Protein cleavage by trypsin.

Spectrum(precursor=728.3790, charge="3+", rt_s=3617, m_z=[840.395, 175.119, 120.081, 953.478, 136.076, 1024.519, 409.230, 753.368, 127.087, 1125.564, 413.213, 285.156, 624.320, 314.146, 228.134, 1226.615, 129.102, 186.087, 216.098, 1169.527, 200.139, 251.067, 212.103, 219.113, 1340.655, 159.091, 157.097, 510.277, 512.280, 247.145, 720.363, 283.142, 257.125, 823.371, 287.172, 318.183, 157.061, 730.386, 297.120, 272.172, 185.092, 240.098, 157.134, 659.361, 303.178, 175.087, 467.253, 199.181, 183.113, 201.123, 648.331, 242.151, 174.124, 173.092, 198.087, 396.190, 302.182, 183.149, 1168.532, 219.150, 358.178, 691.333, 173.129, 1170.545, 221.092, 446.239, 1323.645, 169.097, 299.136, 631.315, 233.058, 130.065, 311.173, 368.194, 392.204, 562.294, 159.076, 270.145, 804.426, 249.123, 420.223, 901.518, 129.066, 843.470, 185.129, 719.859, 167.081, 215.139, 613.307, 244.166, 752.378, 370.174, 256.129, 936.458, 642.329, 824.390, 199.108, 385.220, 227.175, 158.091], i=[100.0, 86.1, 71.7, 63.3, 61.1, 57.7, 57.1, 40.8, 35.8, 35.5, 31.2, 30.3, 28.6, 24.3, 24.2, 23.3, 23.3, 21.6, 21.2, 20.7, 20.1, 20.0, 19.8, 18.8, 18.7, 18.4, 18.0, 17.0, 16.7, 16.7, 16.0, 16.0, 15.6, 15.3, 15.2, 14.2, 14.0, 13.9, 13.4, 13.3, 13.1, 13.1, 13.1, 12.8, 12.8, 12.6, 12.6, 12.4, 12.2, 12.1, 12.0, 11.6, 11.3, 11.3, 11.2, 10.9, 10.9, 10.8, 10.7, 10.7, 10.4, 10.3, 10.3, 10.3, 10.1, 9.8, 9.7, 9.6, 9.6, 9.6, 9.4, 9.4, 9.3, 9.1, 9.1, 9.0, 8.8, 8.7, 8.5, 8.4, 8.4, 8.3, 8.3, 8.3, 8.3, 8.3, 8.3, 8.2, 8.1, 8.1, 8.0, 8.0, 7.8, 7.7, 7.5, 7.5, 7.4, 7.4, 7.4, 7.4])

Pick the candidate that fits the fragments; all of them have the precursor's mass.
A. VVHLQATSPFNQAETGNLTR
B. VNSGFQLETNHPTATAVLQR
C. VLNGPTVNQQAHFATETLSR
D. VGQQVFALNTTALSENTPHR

Choose D, VGQQVFALNTTALSENTPHR.

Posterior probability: 99%
What each peak is:
imm F	120.081
a2	129.102
b2	157.097
int(AL-CO)	157.134
y1-NH3	158.091
int(TA)	173.092
int(LS-CO)	173.129
y1	175.119
int(LS-H2O)	183.113
int(AL)	185.129
int(GQ)	186.087
int(NT-H2O)	198.087
int(TP)	199.108
int(QV-CO)	200.139
int(LS)	201.123
int(NT)	216.098
int(FA)	219.113
int(VF-CO)	219.150
int(QV)	228.134
int(VF)	247.145
int(QQ)	257.125
b3	285.156
int(GQQ)	314.146
int(VFA)	318.183
a4	385.220
y3-NH3	392.204
b4-NH3	396.190
y3	409.230
b4	413.213
int(QVFA)	446.239
y4	510.277
b5	512.280
y5	624.320
b6-NH3	642.329
b7	730.386
y6	753.368
y7-NH3	823.371
y7	840.395
b8	843.470
y8-NH3	936.458
y8	953.478
y9	1024.519
y10	1125.564
y11	1226.615
y12	1340.655